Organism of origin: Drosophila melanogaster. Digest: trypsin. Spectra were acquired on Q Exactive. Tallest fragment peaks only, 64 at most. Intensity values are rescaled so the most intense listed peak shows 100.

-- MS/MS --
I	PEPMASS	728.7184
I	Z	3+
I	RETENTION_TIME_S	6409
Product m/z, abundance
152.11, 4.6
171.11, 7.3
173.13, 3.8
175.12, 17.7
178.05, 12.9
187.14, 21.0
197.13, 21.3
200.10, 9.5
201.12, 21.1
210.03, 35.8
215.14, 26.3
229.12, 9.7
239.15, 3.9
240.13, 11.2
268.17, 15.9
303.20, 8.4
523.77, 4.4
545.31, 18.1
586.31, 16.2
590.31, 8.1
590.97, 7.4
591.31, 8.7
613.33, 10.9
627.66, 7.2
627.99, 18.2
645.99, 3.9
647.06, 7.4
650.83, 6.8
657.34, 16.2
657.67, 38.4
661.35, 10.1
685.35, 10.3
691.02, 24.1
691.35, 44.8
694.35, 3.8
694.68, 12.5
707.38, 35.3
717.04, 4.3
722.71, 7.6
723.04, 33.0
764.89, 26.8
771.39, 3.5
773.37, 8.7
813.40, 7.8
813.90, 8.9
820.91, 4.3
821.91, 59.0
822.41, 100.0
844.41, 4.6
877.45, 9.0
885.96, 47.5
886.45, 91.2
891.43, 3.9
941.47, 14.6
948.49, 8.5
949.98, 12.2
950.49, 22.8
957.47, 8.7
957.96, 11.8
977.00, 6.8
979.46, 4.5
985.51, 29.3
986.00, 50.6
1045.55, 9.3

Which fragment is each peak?
y(1) at 175.12, y(4) at 545.31, y(9)^2 at 586.31, y(10)^2 at 650.83, y(11)^2 at 707.38, y(12)^2 at 764.89, y(13)^2 at 821.91, y(14)^2 at 885.96, y(15)^2 at 949.98, y(16)^2 at 985.51, y(17)^3 at 691.02, b(2) at 215.14, b(7) at 771.39, y(13)-17^2 at 813.40, y(14)-17^2 at 877.45, y(15)-17^2 at 941.47, y(16)-17^2 at 977.00, b(2)-18 at 197.13, b(3)-18 at 268.17, a(2) at 187.14, parent-18^3 at 722.71, parent-17^3 at 723.04, y(17)^3 iso1 at 691.35, y(13)-17^2 iso1 at 813.90, y(13)^2 iso1 at 822.41, y(14)^2 iso1 at 886.45, y(15)^2 iso1 at 950.49, y(16)^2 iso1 at 986.00

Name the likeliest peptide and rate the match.
1. LTAQKNDLENQLRDIQER, 99%